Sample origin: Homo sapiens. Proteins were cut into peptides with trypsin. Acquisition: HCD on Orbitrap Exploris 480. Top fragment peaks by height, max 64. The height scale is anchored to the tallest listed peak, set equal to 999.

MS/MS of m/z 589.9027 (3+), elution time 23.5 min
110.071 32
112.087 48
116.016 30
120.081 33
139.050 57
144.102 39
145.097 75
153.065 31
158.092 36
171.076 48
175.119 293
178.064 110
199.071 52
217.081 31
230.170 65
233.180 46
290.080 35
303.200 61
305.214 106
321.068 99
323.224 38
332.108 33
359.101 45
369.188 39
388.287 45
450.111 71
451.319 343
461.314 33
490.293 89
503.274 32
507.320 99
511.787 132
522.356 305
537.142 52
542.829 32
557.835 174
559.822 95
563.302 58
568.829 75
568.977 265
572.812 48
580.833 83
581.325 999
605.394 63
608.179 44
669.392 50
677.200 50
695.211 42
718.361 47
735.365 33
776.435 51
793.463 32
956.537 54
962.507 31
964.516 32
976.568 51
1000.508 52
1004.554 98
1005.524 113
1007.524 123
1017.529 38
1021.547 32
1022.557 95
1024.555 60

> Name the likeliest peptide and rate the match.
- C(cam)C(cam)ESASEDC(cam)M(ox)AK(tmtpro) [99%]

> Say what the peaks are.
m/z 451.319: y1
m/z 522.356: y2
m/z 669.392: y3
m/z 321.068: b2
m/z 450.111: b3
m/z 537.142: b4
m/z 608.179: b5
m/z 695.211: b6
m/z 605.394: y3-64
m/z 677.200: b6-18
m/z 305.214: cleaved tag

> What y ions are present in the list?
y1, y2 and y3.

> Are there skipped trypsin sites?
No missed cleavages.